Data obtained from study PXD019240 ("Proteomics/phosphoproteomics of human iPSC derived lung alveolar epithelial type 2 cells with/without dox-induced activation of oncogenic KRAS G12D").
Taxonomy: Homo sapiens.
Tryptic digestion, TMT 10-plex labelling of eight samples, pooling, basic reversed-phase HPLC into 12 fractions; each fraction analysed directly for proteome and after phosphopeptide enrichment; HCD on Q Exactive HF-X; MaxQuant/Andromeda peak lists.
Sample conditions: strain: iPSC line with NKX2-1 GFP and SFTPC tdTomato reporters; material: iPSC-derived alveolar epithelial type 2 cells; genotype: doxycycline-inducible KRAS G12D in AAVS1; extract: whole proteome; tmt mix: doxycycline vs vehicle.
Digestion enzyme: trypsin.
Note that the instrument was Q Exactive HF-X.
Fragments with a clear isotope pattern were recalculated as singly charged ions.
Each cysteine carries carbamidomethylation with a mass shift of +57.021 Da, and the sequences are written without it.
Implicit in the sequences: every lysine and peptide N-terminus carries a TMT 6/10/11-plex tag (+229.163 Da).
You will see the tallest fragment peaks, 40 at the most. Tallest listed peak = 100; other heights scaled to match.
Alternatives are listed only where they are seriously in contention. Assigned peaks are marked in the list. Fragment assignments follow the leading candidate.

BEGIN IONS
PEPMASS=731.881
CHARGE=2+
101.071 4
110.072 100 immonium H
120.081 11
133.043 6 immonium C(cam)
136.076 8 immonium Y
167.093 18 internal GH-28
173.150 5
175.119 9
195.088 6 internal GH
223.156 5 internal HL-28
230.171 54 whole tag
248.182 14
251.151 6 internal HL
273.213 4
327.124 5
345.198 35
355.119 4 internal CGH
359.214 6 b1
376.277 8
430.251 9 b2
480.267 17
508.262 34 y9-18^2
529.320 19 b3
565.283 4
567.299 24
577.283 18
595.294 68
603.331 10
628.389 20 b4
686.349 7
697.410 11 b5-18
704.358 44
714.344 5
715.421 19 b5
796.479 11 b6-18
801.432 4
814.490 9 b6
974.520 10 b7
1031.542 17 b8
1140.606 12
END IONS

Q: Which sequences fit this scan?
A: EAVVSVCGHLY
Reliability: high

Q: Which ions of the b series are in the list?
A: b1, b2, b3, b4, b5, b6, b7 and b8.

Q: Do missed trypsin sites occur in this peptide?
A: Missed cleavages: none.

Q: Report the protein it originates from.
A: E3 ubiquitin-protein ligase RNF5 (RNF5, Q99942), residues 36 to 46.